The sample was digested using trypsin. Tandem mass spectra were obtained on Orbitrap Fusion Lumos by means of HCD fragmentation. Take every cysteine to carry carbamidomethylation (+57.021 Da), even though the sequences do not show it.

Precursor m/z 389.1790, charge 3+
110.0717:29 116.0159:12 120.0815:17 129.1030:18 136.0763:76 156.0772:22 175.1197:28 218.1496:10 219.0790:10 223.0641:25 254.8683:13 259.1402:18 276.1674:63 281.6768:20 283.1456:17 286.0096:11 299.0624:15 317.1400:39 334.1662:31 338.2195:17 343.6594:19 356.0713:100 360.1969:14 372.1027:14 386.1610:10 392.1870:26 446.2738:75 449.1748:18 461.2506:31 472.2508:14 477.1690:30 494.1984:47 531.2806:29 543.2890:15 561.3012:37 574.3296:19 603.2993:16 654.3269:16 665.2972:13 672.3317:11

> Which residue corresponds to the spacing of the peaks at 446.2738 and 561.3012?
It works out to 115.0274, which fits aspartate (D) (residue mass 115.0269).

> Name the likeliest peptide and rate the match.
RCCQDGLTR
Confidence: near certain

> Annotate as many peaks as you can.
y1 at 175.1197 | y2-NH3 at 259.1402 | y2 at 276.1674 | b2 at 317.1400 | y4 at 446.2738 | a3 at 449.1748 | b3 at 477.1690 | y5-H2O at 543.2890 | y5 at 561.3012 | y6-NH3 at 672.3317

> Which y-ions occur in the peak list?
y1, y2, y4 and y5.

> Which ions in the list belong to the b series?
b2 and b3.